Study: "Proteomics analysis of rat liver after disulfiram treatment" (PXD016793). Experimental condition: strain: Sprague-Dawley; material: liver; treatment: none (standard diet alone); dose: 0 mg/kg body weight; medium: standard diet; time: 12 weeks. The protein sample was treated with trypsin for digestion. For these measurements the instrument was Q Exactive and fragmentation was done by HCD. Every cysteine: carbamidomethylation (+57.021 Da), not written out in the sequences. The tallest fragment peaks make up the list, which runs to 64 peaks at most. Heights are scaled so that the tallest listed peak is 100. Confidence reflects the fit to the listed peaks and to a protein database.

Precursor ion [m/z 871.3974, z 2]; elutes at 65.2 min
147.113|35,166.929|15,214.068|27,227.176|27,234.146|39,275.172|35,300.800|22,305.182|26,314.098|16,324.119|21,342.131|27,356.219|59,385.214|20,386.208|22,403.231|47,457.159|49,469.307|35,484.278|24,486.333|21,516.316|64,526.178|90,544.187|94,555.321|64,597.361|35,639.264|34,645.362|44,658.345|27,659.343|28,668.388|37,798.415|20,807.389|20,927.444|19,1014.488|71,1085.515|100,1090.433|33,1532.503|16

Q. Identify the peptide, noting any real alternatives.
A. [Gln->pyro-Glu]-QTEDSLASEQDHLASK
Confidence: 99%

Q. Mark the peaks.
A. 147.113 [y1+], 234.146 [y2+], 305.182 [y3+], 555.321 [y5+], 798.415 [y7+], 927.444 [y8+], 1014.488 [y9+], 1085.515 [y10+], 342.131 [b3+], 457.159 [b4+], 544.187 [b5+], 324.119 [b3-H2O+], 526.178 [b5-H2O+], 639.264 [b6-H2O+]